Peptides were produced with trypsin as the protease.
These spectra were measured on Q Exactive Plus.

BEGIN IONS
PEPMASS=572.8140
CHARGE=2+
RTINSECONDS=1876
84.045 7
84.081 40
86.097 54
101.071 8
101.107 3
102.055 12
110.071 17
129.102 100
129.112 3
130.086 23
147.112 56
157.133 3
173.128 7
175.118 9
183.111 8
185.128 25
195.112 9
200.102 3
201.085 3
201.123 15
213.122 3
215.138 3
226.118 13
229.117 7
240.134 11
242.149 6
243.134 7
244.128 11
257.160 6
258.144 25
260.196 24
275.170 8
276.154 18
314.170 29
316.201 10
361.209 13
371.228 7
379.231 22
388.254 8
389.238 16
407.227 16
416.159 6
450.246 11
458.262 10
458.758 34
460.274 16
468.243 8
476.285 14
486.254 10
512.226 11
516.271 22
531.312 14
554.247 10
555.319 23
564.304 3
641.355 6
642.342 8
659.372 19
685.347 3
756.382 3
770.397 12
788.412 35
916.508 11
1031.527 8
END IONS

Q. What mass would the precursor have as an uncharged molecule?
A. (m/z − 1.00728) × 2 = 1143.613 Da.

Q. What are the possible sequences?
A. LDKEQAALEK (0.99)

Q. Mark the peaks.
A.
84.05: imm. E-H2O
84.08: imm. K-NH3
86.10: imm. L/I
101.07: imm. Q
101.11: imm. K
102.06: imm. E
129.10: y1-H2O+
130.09: y1-NH3+
147.11: y1+
157.13: internal AL-CO
185.13: internal AL
200.10: internal QA
201.12: a2+
215.14: internal LE-CO
229.12: b2+
243.13: internal LE
244.13: internal DK
258.14: y2-H2O+
276.15: y2+
314.17: internal ALE
371.23: y3-H2O+
389.24: y3+
450.25: y8-NH3++
458.26: a4+
458.76: y8++
460.27: y4+
468.24: b4-H2O+
486.25: b4+
516.27: y9++
531.31: y5+
564.30: parent-NH3++
641.36: y6-H2O+
642.34: y6-NH3+
659.37: y6+
685.35: b6+
756.38: b7+
770.40: y7-H2O+
788.41: y7+
916.51: y8+
1031.53: y9+

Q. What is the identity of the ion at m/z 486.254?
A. For m/z 486.254, the assignment is b4+: the first 4 residues (LDKE), charge 1+.